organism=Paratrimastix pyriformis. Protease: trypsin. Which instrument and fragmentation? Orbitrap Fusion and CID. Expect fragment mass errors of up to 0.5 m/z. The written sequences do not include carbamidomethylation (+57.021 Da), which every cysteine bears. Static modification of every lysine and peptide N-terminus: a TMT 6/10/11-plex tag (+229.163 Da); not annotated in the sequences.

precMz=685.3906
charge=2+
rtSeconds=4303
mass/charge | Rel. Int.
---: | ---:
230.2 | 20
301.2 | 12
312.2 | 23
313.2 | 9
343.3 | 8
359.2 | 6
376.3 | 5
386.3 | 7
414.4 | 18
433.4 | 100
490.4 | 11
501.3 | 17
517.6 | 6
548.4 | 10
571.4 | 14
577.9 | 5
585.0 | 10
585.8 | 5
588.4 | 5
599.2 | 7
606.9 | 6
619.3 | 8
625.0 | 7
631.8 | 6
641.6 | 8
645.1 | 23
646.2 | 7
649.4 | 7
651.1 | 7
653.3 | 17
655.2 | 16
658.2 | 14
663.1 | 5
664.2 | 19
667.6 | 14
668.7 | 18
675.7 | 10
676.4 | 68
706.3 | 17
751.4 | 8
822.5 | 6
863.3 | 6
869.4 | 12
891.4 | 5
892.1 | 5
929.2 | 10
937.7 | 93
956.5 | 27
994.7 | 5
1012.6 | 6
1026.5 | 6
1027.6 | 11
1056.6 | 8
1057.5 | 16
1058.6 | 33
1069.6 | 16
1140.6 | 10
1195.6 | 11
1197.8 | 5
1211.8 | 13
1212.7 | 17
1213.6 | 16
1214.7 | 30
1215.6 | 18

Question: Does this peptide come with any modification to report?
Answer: The answer is no.

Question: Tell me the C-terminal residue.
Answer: K (lysine).

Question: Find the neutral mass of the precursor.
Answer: The m/z less the proton mass (1.00728), all multiplied by 2, is 1368.767 Da.

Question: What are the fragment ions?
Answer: y_1 +K at 376.3; y_2 +G at 433.4; y_3 +D at 548.4; y_4 +A at 619.3; y_5 +S at 706.3; y_6 +Y at 869.4; y_7 +S at 956.5; y_8 +L at 1069.6; b_1 +A at 301.2; b_2 +L at 414.4; b_3 +S at 501.3; b_5 +YS at 751.4; b_6 +A at 822.5; b_7 +D at 937.7; b_8 +G at 994.7; y_1-NH3 at 359.2; a_2 at 386.3; parent-H2O++ at 676.4

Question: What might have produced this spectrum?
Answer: ALSYSADGK [0.99]

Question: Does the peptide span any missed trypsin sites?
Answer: Count: 0.

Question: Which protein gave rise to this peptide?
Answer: Intraflagellar transport protein 122 homolog (PAPYR_6413, A0ABQ8UJX9), residues 66 to 74.

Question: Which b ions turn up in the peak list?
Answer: b1, b2, b3, b5, b6, b7 and b8.

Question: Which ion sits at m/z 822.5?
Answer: The peak at m/z 822.5 belongs to b_6, i.e. the first 6 residues (ALSYSA), charge 1+.